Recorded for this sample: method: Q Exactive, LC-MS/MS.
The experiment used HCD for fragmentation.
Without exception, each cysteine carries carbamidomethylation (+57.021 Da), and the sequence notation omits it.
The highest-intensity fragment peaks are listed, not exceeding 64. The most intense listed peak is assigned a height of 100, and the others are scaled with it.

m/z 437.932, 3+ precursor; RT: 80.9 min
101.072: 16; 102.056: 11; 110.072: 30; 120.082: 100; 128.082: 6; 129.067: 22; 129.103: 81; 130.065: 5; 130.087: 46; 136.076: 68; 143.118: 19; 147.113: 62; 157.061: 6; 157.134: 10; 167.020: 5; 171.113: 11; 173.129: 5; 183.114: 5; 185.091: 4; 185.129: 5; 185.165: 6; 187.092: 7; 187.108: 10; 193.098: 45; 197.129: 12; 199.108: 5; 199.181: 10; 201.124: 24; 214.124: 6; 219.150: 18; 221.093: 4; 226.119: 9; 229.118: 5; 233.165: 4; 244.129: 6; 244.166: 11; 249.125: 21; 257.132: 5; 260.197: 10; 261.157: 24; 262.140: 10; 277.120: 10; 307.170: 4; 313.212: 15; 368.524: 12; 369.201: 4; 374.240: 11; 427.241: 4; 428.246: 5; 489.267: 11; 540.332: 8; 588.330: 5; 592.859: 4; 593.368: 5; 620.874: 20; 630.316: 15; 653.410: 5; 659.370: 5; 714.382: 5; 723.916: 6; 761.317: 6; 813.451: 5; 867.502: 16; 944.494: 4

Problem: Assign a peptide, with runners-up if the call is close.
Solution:
1. AGAARIIAVDINK, near certain, 99%

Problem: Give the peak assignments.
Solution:
  147.11 y1
  261.16 y2
  374.24 y3
  489.27 y4
  588.33 y5
  659.37 y6
  620.87 y12(2+)
  129.07 b2
  427.24 b5
  214.12 b5(2+)
  540.33 b6
  653.41 b7
  129.10 y1-18
  130.09 y1-17
  244.13 y2-17
  101.07 a2

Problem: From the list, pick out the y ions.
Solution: y1, y2, y3, y4, y5, y6 and y12.

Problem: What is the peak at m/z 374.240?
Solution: The peak at m/z 374.240 is the ion y3, which here means the last 3 residues (INK), charge 1+.

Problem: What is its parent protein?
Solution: Alcohol dehydrogenase 1A (ADH1A, P07327), residues 215 to 227; the same sequence is also encoded elsewhere (other genes: 2).